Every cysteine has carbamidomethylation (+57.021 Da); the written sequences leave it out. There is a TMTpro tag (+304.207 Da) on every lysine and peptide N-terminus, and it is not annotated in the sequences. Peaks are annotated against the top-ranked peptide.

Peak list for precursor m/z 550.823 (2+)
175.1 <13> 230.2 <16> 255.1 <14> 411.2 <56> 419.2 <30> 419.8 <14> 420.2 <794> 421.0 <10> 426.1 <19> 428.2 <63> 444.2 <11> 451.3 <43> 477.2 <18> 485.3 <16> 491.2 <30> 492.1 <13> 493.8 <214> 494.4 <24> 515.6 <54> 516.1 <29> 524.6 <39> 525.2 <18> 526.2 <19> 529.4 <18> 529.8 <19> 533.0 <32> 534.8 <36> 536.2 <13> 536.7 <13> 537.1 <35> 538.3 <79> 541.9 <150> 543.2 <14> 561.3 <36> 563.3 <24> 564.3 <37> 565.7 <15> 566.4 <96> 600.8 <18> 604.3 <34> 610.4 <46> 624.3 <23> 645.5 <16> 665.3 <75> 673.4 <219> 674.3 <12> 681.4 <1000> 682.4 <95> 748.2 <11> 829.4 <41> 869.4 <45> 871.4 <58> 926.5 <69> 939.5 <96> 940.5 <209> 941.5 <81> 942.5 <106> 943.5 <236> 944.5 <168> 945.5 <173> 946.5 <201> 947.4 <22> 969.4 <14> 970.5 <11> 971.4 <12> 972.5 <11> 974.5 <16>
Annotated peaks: y4 at 428.2, y6 +PV at 624.3, y7 +G at 681.4, b1 +D at 420.2, b4 +GPV at 673.4, b6 +PV at 869.4, b7 +G at 926.5, y4-NH3 at 411.2, p-H2O++ at 541.9, b4 iso1 at 674.3, y7 iso1 at 682.4
ID: DGPVPVGR [98%]
Modifications: only the fixed ones
Chemical formula: C42[13C]7H82N12[15N]2O14
Calculated monoisotopic mass: 1099.6310 Da
Intensity explained: 48%
Bonds covered: 5 of 7
Precursor neutral mass: 1099.631 Da
Order not fixed by the main ion series: P3-V4, P5-V6

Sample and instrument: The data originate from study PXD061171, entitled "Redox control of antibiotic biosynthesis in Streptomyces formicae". Sample species: Streptomyces formicae. Sample details: material: whole-cell biomass; medium: SFM agar; time: 5 days growth. The proteins underwent trypsin digestion. Spectra were recorded on Orbitrap Eclipse using CID fragmentation. Expect fragment mass errors of up to 0.5 m/z.